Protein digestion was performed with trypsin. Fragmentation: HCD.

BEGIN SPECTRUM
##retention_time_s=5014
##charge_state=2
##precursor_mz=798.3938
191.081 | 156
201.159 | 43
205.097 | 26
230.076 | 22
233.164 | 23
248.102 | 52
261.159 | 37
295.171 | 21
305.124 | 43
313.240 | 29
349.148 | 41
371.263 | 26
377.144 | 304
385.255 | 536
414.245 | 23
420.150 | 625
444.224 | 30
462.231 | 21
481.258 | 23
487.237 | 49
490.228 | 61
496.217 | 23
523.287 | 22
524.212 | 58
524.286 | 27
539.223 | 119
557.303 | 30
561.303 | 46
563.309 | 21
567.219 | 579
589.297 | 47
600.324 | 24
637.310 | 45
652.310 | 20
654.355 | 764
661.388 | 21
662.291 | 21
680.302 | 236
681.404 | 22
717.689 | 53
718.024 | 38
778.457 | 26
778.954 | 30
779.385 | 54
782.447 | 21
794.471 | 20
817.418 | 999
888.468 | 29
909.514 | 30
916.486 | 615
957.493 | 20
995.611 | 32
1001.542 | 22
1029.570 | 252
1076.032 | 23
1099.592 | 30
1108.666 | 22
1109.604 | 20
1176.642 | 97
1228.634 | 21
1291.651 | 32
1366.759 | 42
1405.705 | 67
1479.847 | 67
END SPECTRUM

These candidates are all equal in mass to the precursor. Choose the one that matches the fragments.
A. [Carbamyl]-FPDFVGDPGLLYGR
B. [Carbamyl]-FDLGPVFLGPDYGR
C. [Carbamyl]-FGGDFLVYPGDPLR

Chosen: C ([Carbamyl]-FGGDFLVYPGDPLR). The matched b and y ions number 2 for A, 3 for B and 14 for C.

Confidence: 99%
Marked peaks:
y_3+: 385.255
y_5+: 557.303
y_6+: 654.355
y_7+: 817.418
y_8+: 916.486
y_9+: 1029.570
y_10+: 1176.642
y_13+: 1405.705
b_1+: 191.081
b_2+: 248.102
b_3+: 305.124
b_4+: 420.150
b_5+: 567.219
b_6+: 680.302
b_6-H2O+: 662.291
a_5+: 539.223
a_6+: 652.310
int GGD: 230.076
int FL-CO: 233.164
int FL: 261.159
int GGDF: 377.144
int FLVY: 523.287